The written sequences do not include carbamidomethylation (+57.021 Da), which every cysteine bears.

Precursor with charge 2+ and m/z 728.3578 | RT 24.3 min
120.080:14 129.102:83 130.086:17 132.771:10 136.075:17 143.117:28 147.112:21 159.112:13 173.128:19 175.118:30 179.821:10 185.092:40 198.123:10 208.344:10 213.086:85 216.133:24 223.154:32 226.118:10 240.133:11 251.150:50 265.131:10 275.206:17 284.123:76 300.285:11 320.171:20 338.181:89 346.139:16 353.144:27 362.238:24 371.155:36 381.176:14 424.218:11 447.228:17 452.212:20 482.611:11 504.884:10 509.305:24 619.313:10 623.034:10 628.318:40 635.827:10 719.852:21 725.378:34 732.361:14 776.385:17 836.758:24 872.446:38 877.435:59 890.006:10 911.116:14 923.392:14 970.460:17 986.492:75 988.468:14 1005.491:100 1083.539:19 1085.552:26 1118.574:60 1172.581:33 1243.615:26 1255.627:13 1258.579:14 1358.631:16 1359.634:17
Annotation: {"F immonium": 120.08, "y1-18": 129.10, "y1-17": 130.09, "y1": 147.11, "a2": 185.09, "b2": 213.09, "y2": 275.21, "b3": 284.12, "b4-18": 353.14, "y3": 362.24, "b4": 371.16, "b5-18": 452.21, "y4": 509.31, "precursor-17(2+)": 719.85, "y6": 725.38, "y7": 872.45, "y8": 986.49, "y9": 1085.55, "y10": 1172.58, "y11": 1243.62}
Candidate sequences:
#1 PDASVNFSEFSKK, 0.99
Mods: none; Formula: C65H98N16O22; Calculated mass: 1454.7042 Da; Precursor error: -2.1 ppm; Explained intensity: 43%; Bond coverage: 10 of 12; Species: Homo sapiens; Measured neutral mass: 1454.701 Da

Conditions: Species sampled: Homo sapiens. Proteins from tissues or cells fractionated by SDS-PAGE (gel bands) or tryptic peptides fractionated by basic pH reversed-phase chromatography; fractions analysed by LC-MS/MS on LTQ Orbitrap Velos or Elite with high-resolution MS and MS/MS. Ion dissociation was performed by HCD.